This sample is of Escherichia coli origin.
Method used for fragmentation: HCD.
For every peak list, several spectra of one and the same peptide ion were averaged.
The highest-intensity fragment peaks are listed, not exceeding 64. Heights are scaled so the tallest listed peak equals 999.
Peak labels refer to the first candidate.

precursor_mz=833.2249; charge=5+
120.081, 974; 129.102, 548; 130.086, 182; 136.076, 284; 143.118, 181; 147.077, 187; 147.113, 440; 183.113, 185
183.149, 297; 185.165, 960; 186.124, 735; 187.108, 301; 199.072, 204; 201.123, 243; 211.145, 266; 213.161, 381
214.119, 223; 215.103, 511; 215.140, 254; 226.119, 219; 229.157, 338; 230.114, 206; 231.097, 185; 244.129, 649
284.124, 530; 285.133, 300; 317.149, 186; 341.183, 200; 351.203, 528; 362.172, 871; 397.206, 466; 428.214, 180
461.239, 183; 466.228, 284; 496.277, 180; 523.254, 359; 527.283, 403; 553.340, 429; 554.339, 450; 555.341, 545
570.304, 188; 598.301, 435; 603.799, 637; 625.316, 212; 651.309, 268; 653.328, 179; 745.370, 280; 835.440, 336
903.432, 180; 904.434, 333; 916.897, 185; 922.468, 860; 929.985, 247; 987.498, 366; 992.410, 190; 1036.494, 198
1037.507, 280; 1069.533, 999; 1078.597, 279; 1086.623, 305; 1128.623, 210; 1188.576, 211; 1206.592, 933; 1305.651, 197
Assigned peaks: immonium F 120.081 | y1-H2O 129.102 | y1-NH3 130.086 | y1 147.113 | a2 185.165 | b2 213.161 | y14-NH3++ 835.440 | b8 904.434 | y16++ 929.985 | y19++ 1078.597
Peptide call: IVSEFGRDAN(deam)DTGSTEVQVALLTAQINHLQGHFAEHKK (prob. 0.50); or IVSEFGRDANDTGSTEVQVALLTAQIN(deam)HLQGHFAEHKK (prob. 0.10)
The site of the modification is ambiguous.